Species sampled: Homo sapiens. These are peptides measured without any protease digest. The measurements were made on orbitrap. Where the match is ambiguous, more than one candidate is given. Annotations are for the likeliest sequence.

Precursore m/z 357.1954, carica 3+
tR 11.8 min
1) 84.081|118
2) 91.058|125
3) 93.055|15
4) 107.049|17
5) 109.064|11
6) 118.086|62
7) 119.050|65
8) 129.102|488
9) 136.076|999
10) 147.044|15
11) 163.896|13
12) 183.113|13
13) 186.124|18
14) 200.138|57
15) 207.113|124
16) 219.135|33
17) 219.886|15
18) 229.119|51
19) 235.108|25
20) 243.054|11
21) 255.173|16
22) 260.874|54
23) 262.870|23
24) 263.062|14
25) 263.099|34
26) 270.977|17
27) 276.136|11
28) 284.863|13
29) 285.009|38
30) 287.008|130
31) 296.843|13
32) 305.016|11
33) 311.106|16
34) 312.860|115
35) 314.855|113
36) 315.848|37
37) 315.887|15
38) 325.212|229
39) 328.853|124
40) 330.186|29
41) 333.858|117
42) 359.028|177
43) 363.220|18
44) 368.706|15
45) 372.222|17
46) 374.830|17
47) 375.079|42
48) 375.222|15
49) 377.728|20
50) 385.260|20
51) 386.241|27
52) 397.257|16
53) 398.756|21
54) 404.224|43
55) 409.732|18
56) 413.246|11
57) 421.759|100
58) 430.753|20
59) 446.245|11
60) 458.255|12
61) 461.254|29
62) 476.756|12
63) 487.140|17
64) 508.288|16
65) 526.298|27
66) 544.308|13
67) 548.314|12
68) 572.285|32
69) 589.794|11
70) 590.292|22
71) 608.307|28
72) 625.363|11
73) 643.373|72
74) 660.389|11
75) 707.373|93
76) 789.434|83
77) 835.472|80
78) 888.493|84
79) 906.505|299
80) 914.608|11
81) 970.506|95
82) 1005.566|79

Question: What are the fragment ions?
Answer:
* 84.081 = immonium K-17
* 118.086 = y1
* 136.076 = immonium Y
* 207.113 = a2
* 229.119 = y2-18
* 235.108 = b2
* 375.222 = y3
* 409.732 = y7-17(2+)
* 461.254 = int KGKM[Oxidation]
* 476.756 = b8(2+)
* 548.314 = b5
* 643.373 = y6-64
* 707.373 = y6
* 835.472 = y7
* 888.493 = y8-18
* 906.505 = y8

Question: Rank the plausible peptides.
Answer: YAKGKM[Oxidation]KEV, confident

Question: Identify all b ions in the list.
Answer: b2, b5 and b8.

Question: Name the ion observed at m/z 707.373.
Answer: The ion y6 accounts for m/z 707.373: the last 6 residues (GKMKEV), charge 1+.

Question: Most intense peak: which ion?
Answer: You are looking at immonium Y at m/z 136.076, which corresponds to the immonium ion of tyrosine.

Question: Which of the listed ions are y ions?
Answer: y1, y3, y6, y7 and y8.